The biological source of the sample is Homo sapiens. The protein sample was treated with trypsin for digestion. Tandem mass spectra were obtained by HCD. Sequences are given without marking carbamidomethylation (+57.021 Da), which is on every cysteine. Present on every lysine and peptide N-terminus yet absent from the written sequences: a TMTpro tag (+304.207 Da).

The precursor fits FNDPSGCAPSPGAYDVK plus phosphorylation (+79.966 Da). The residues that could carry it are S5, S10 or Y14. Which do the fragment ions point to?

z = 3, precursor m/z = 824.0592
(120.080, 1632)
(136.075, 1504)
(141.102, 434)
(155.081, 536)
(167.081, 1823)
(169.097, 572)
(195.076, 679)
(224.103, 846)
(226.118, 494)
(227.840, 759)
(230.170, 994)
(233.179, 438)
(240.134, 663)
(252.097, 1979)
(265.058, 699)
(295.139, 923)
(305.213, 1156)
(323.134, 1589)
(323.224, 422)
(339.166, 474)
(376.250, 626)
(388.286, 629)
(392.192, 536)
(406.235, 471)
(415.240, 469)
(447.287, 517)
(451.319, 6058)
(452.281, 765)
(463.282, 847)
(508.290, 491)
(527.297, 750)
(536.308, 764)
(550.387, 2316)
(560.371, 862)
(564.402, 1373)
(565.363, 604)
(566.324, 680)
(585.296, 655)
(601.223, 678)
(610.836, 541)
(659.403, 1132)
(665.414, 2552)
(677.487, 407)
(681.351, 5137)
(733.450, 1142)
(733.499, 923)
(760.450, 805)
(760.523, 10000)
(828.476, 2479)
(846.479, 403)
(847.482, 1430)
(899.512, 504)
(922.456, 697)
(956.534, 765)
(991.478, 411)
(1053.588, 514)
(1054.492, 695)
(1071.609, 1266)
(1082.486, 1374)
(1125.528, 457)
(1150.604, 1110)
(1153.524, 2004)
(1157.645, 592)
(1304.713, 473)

The site that agrees with y7++ at 527.297, y4 at 828.476 and y6 at 956.534 is S10 and not Y14. On the basis of b6 at 922.456, b7 at 1082.486 and b8 at 1153.524, the site that fits is S10, not S5. The peptide is FNDPSGCAPS(ph)PGAYDVK, with the modification on S10.

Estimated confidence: firm
Identified fragments: 120.08 [imm F]; 136.08 [imm Y]; 226.12 [int PGA]; 305.21 [cleaved tag]; 451.32 [y1]; 452.28 [b1]; 527.30 [y7++]; 550.39 [y2]; 566.32 [b2]; 665.41 [y3]; 681.35 [b3]; 828.48 [y4]; 899.51 [y5]; 922.46 [b6]; 956.53 [y6]; 1053.59 [y7]; 1054.49 [a7]; 1082.49 [b7]; 1125.53 [a8]; 1153.52 [b8]